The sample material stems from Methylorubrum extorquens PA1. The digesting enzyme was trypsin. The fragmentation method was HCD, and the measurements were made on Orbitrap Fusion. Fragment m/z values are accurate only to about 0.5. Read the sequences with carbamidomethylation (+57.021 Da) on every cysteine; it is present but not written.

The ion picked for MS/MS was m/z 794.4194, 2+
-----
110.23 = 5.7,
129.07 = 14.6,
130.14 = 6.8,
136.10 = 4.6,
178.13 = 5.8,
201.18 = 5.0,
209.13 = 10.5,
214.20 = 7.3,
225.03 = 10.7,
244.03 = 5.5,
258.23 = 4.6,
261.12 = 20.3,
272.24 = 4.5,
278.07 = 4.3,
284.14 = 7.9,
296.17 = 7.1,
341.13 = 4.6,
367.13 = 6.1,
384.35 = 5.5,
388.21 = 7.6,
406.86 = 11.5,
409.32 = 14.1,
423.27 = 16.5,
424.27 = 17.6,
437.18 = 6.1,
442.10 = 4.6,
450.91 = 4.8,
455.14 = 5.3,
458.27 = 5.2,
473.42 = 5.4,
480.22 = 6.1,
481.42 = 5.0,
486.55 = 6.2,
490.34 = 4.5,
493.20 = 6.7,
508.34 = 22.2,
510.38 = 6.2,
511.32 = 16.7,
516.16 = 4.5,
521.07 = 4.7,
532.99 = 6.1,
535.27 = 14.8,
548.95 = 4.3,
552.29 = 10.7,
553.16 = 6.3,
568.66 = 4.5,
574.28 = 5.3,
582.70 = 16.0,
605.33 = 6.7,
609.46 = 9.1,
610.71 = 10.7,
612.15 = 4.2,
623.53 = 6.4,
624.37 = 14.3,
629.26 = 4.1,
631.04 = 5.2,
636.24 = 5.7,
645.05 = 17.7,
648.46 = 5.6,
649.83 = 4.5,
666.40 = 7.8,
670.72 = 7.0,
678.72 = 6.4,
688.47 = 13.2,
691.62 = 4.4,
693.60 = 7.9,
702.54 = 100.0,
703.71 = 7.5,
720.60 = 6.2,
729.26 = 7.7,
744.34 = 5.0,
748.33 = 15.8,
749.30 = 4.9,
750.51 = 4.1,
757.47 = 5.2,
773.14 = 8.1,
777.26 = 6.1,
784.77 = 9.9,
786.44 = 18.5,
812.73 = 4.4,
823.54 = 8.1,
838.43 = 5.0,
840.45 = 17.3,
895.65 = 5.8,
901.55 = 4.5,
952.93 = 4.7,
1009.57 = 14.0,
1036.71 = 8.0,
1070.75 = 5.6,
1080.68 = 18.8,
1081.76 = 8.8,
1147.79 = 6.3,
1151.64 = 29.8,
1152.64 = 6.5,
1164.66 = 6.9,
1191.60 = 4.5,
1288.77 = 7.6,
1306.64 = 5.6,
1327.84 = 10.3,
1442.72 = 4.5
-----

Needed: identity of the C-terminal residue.
K = lysine.

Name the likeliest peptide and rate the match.
LVSHAANFPVQYNK
Match confidence: high, 99%

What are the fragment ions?
  261.12 y2
  424.27 y3
  552.29 y4
  748.33 y6
  895.65 y7
  1009.57 y8
  1080.68 y9
  1151.64 y10
  1288.77 y11
  645.05 y11^2+
  688.47 y12^2+
  508.34 b5
  840.45 b8
  1036.71 b10
  1164.66 b11
  1327.84 b12
  129.07 y1-18
  535.27 y4-17
  490.34 b5-18
  823.54 b8-17
  272.24 a3
  409.32 a4
  110.23 imm H
  136.10 imm Y
  749.30 y6 13C
  1081.76 y9 13C
  1152.64 y10 13C

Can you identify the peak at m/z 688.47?
m/z: 688.47 | Ion: y12^2+ | Description: the last 12 residues (SHAANFPVQYNK), charge 2+

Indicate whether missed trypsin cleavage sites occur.
The peptide contains none.

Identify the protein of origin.
2-isopropylmalate synthase (leuA, A0A2N9AQT8), residues 279 to 292.

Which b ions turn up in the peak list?
b5, b8, b10, b11 and b12.